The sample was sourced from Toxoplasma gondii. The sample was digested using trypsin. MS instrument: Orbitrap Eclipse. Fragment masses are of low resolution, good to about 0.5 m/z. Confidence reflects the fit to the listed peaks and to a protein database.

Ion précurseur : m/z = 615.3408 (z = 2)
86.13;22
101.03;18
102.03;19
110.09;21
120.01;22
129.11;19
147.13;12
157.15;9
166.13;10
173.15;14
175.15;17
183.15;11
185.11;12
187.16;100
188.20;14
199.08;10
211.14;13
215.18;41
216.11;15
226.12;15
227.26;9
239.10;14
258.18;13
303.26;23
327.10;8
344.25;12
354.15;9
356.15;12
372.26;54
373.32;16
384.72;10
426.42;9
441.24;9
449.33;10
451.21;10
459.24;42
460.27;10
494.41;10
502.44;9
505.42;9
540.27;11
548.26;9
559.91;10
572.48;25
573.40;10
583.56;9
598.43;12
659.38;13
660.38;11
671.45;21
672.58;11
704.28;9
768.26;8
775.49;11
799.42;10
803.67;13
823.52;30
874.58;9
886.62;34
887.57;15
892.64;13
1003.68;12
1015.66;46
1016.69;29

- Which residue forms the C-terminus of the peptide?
  Lysine, symbol K.

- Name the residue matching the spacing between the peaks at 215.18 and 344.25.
  Gap: 129.07 | Match: glutamate (E) | Residue mass: 129.04

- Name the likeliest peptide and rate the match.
  TLESQVLSPQK (99%)

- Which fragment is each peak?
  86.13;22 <imm L/I>
101.03;18 <unknown>
102.03;19 <unknown>
110.09;21 <unknown>
120.01;22 <unknown>
129.11;19 <y1-H2O+>
147.13;12 <y1+>
157.15;9 <unknown>
166.13;10 <unknown>
173.15;14 <unknown>
175.15;17 <unknown>
183.15;11 <unknown>
185.11;12 <unknown>
187.16;100 <a2+>
188.20;14 <unknown>
199.08;10 <unknown>
211.14;13 <unknown>
215.18;41 <b2+>
216.11;15 <unknown>
226.12;15 <unknown>
227.26;9 <unknown>
239.10;14 <unknown>
258.18;13 <y2-NH3+>
303.26;23 <unknown>
327.10;8 <unknown>
344.25;12 <b3+>
354.15;9 <unknown>
356.15;12 <unknown>
372.26;54 <y3+>
373.32;16 <y3+ 13C>
384.72;10 <unknown>
426.42;9 <unknown>
441.24;9 <y4-H2O+>
449.33;10 <unknown>
451.21;10 <unknown>
459.24;42 <y4+>
460.27;10 <y4+ 13C>
494.41;10 <unknown>
502.44;9 <unknown>
505.42;9 <unknown>
540.27;11 <unknown>
548.26;9 <unknown>
559.91;10 <unknown>
572.48;25 <y5+>
573.40;10 <y5+ 13C>
583.56;9 <unknown>
598.43;12 <unknown>
659.38;13 <unknown>
660.38;11 <unknown>
671.45;21 <y6+>
672.58;11 <y6+ 13C>
704.28;9 <unknown>
768.26;8 <unknown>
775.49;11 <unknown>
799.42;10 <y7+>
803.67;13 <unknown>
823.52;30 <unknown>
874.58;9 <unknown>
886.62;34 <y8+>
887.57;15 <y8+ 13C>
892.64;13 <unknown>
1003.68;12 <unknown>
1015.66;46 <y9+>
1016.69;29 <y9+ 13C>